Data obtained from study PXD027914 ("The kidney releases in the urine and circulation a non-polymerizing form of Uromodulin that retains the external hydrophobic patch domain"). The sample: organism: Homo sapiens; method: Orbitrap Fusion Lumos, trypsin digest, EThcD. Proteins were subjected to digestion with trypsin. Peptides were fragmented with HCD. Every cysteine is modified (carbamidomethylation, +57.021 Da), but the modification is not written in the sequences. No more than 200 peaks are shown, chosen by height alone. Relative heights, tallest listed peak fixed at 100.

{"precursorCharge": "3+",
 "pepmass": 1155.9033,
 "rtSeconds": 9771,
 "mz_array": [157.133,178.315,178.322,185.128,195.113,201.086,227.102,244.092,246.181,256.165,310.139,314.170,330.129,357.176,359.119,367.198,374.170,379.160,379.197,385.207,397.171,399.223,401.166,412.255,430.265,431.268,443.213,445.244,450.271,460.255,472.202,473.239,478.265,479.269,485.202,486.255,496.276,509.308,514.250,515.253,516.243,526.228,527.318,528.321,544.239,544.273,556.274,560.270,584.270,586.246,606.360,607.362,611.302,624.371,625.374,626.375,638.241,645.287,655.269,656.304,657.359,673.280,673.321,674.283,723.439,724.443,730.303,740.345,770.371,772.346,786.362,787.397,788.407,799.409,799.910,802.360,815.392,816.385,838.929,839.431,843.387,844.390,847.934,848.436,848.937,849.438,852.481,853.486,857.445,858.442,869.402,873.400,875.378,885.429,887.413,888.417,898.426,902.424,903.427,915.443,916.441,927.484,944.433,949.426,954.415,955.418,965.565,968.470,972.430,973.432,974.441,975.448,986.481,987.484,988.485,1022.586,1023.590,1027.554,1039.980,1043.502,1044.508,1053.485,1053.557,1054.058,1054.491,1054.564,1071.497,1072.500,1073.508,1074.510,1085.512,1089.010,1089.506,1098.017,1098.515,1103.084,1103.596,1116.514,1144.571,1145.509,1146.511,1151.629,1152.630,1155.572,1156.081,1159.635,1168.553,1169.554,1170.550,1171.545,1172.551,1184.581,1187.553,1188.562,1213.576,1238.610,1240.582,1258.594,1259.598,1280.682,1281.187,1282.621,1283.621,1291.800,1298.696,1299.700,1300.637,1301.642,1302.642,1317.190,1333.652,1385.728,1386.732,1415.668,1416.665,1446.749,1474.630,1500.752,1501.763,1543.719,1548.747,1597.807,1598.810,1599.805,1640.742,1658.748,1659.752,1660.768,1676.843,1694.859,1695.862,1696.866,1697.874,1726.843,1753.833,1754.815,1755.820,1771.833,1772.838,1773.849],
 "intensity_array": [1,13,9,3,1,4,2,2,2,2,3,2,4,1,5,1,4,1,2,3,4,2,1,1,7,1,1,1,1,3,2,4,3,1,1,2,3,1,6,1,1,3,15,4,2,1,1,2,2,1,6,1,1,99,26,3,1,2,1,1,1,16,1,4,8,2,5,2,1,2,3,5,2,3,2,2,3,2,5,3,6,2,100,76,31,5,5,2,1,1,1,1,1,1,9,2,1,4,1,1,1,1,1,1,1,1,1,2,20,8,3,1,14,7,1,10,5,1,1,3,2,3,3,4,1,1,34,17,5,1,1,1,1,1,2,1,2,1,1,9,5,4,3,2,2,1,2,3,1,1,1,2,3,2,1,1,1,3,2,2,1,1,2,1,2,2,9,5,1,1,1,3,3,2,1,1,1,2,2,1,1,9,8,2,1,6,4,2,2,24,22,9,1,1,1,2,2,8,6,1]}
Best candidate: ALAEEPEFVSNIDQDLPPDSFEGLEVPPPSVK
Confidence in the match: very high, 99%
Alternatives: n/a
PTMs: none | Chemical formula: C156H237N35O54 | Theoretical neutral mass: 3464.6875 Da | Precursor mass error: +0.2 ppm | Share of listed intensity explained: 73% | Backbone bonds with an ion: 27 of 31
Fragment matches: y2+ +VK = 246.181; y4+ +PS = 430.265; y5+ +P = 527.318; y6+ +P = 624.371; y7+ +V = 723.439; y8+ +E = 852.481; y9+ +L = 965.565; y10+ +G = 1022.586; y11+ +E = 1151.629; y12+ +F = 1298.696; y13+ +S = 1385.728; y14+ +D = 1500.752; y15+ +P = 1597.807; y15++ = 799.409; y16+ +P = 1694.859; y16++ = 847.934; b2+ +AL = 185.128; b3+ +A = 256.165; b4+ +E = 385.207; b5+ +E = 514.250; b6+ +P = 611.302; b7+ +E = 740.345; b8+ +F = 887.413; b9+ +V = 986.481; b11+ +SN = 1187.553; b12+ +I = 1300.637; b13+ +D = 1415.668; b14+ +Q = 1543.719; b15+ +D = 1658.748; b16+ +L = 1771.833; y4-H2O+ = 412.255; y5-H2O+ = 509.308; y6-H2O+ = 606.360; y12-H2O+ = 1280.682; y16-H2O+ = 1676.843; y16-H2O++ = 838.929; b4-H2O+ = 367.198; b8-H2O+ = 869.402; b9-H2O+ = 968.470; b11-H2O+ = 1169.554; b12-H2O+ = 1282.621; b12-NH3+ = 1283.621; b15-H2O+ = 1640.742; b16-H2O+ = 1753.833; b16-NH3+ = 1754.815; a2+ = 157.133; a5+ = 486.255; internal-PP = 195.113; internal-AE = 201.086; internal-EP = 227.102; internal-DQ = 244.092; internal-PPD = 310.139; internal-LAE = 314.170; internal-AEE = 330.129; internal-IDQ = 357.176; internal-DQD = 359.119; internal-PEF = 374.170; internal-PPPS = 379.197; internal-PPDS = 397.171; internal-GLEV = 399.223; internal-LAEE = 443.213; internal-IDQD = 472.202; internal-PEFV = 473.239; internal-PPPSV = 478.265; internal-PPDSF = 544.239; internal-PEFVS = 560.270; internal-PPDSFE = 673.280; y4+ 13C = 431.268; internal-PPPSV 13C = 479.269; b5+ 13C = 515.253; y5+ 13C = 528.321; y6-H2O+ 13C = 607.362; y6+ 13C = 625.374; y6+ 13C2 = 626.375; internal-PPDSFE 13C = 674.283; y7+ 13C = 724.443; y15++ 13C = 799.910; y16-H2O++ 13C = 839.431; y16++ 13C = 848.436; y16++ 13C2 = 848.937; y16++ 13C3 = 849.438; y8+ 13C = 853.486; b8+ 13C = 888.417; b9+ 13C = 987.484; b9+ 13C2 = 988.485; y10+ 13C = 1023.590; y11+ 13C = 1152.630; b11-H2O+ 13C = 1170.550; b11-H2O+ 13C2 = 1171.545; b11-H2O+ 13C3 = 1172.551; b11+ 13C = 1188.562; y12+ 13C = 1299.700; b12+ 13C = 1301.642; b12+ 13C2 = 1302.642; y13+ 13C = 1386.732; b13+ 13C = 1416.665; y14+ 13C = 1501.763; y15+ 13C = 1598.810; y15+ 13C2 = 1599.805; b15+ 13C = 1659.752; b15+ 13C2 = 1660.768; y16+ 13C = 1695.862; y16+ 13C2 = 1696.866; y16+ 13C3 = 1697.874; b16-NH3+ 13C = 1755.820; b16+ 13C = 1772.838; b16+ 13C2 = 1773.849